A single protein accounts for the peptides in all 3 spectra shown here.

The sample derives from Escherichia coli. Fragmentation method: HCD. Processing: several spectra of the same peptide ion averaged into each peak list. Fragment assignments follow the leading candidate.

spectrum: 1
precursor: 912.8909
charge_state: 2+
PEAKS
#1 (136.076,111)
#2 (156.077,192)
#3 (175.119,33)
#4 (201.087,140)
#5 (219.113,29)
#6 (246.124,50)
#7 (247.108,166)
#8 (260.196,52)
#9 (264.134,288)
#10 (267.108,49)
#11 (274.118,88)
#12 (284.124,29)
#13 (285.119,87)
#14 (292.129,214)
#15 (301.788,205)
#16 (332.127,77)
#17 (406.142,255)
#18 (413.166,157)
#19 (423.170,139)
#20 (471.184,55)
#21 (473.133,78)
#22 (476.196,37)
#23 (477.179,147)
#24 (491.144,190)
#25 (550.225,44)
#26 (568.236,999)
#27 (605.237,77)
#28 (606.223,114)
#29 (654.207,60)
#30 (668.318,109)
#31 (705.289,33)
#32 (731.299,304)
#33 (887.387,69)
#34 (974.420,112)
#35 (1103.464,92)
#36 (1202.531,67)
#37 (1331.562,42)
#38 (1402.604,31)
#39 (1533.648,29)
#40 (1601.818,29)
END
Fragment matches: {"156.077": "y1 +H", "285.119": "y2 +E", "471.184": "y4 +GE", "568.236": "y5 +P", "731.299": "y6 +Y", "887.387": "y8 +GV", "974.420": "y9 +S", "1103.464": "y10 +E", "1202.531": "y11 +V", "1331.562": "y12 +E", "1402.604": "y13 +A", "1533.648": "y14 +M", "292.129": "b2 +QY", "423.170": "b3 +M", "267.108": "y2-H2O", "550.225": "y5-H2O", "274.118": "b2-H2O", "406.142": "b3-NH3", "476.196": "b4-H2O", "477.179": "b4-NH3", "605.237": "b5-H2O", "606.223": "b5-NH3", "705.289": "b6-NH3", "264.134": "a2", "201.087": "internal-AE", "284.124": "internal-PGE", "332.127": "internal-MAE", "413.166": "internal-PGEE", "136.076": "immonium Y"}
Ranking:
#1 QYMAEVESGVYPGEEH [very high]

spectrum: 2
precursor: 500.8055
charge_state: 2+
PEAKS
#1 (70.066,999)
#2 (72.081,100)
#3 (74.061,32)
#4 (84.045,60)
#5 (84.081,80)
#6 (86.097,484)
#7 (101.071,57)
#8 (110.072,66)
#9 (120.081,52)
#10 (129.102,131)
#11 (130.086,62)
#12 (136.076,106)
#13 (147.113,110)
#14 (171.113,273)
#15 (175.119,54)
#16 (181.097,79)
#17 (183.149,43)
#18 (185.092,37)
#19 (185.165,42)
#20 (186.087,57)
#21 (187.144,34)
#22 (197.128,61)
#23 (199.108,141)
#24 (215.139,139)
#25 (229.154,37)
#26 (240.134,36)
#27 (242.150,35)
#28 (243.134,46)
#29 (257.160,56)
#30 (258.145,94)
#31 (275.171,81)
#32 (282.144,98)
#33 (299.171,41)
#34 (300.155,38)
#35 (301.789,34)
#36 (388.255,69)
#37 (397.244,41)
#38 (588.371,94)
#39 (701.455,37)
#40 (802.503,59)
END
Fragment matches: {"147.113": "y1 +K", "275.171": "y2 +Q", "388.255": "y3 +L", "588.371": "y5 +SL", "701.455": "y6 +I", "802.503": "y7 +T", "199.108": "b2 +PT", "300.155": "b3 +T", "129.102": "y1-H2O", "130.086": "y1-NH3", "257.160": "y2-H2O", "258.145": "y2-NH3", "181.097": "b2-H2O", "282.144": "b3-H2O", "171.113": "a2", "187.144": "internal-TI-CO", "197.128": "internal-TI-H2O", "215.139": "internal-TI", "242.150": "internal-LQ", "70.066": "immonium P", "74.061": "immonium T", "84.045": "immonium Q-NH3", "84.081": "immonium K-NH3", "86.097": "immonium L/I", "101.071": "immonium Q"}
Ranking:
#1 PTTISLLQK [very high]

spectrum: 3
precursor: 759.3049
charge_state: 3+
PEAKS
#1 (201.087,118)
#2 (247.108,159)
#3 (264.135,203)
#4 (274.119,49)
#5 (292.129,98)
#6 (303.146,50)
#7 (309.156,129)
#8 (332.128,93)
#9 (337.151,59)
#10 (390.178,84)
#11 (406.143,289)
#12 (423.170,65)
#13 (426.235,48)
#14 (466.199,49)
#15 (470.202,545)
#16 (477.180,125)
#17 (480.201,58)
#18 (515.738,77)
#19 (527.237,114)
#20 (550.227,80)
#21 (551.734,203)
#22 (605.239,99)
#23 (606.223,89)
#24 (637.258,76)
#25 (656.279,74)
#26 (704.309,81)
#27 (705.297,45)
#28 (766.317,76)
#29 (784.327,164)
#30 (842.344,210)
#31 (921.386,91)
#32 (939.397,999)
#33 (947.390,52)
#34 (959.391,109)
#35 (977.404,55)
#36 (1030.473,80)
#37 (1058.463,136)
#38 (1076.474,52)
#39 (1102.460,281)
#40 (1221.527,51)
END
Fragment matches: {"303.146": "y2 +FH", "390.178": "y3 +S", "527.237": "y4 +H", "656.279": "y5 +E", "842.344": "y7 +GE", "939.397": "y8 +P", "470.202": "y8^2", "1102.460": "y9 +Y", "551.734": "y9^2", "292.129": "b2 +QY", "423.170": "b3 +M", "921.386": "y8-H2O", "274.119": "b2-H2O", "406.143": "b3-NH3", "477.180": "b4-NH3", "605.239": "b5-H2O", "606.223": "b5-NH3", "704.309": "b6-H2O", "705.297": "b6-NH3", "977.404": "b9-H3PO4", "1076.474": "b10-H3PO4", "264.135": "a2", "201.087": "internal-AE", "332.128": "internal-MAE", "550.227": "internal-PGEEH", "637.258": "internal-PGEEHS"}
Ranking:
#1 QYMAEVES(ph)GVYPGEEHSFH [very high]

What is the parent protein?
3-methyl-2-oxobutanoate hydroxymethyltransferase (panB, P31057).

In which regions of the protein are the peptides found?
PTTISLLQK (3-11), QYMAEVESGVYPGEEH (246-261), QYMAEVESGVYPGEEHSFH (246-264).

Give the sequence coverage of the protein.
That is 28 of 264 residues, so 11%.